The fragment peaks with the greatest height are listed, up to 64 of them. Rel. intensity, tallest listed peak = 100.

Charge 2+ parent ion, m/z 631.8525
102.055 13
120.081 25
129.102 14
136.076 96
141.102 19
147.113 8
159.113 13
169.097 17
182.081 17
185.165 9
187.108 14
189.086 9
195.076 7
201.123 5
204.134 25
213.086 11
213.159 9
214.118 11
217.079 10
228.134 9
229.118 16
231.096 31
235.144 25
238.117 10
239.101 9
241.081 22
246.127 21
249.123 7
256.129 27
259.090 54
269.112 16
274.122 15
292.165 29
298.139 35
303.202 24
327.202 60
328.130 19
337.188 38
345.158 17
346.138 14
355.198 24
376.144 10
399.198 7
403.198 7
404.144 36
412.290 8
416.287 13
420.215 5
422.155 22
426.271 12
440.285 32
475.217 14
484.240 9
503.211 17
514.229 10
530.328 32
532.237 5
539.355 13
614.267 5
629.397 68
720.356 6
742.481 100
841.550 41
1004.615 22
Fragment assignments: 102.055 = a1+, 129.102 = y1-H2O+, 136.076 = imm Y, 147.113 = y1+, 185.165 = internal-VI-CO, 187.108 = y2-NH3+, 204.134 = y2+, 213.159 = internal-VI, 214.118 = internal-VN, 228.134 = internal-NL, 231.096 = a2+, 241.081 = b2-H2O+, 259.090 = b2+, 303.202 = y3+, 327.202 = internal-IVN, 404.144 = b3-H2O+, 416.287 = y4+, 422.155 = b3+, 426.271 = internal-VIVN, 440.285 = internal-IVNL, 503.211 = b4-H2O+, 530.328 = y5+, 629.397 = y6+, 742.481 = y7+, 841.550 = y8+, 1004.615 = y9+
Potential peptides:
1. EEYVIVNLVGK | 99%
Calculated monoisotopic mass: 1261.6918 Da
Precursor mass error: -1.1 ppm
Backbone bonds with an ion: 9 of 10
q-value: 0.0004
Measured neutral mass: 1261.690 Da
Stretches of unproven order: none

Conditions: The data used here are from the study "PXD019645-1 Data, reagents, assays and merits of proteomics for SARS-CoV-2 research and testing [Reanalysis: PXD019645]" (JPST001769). Digestion was done with trypsin. Note that the instrument was Orbitrap Fusion Lumos.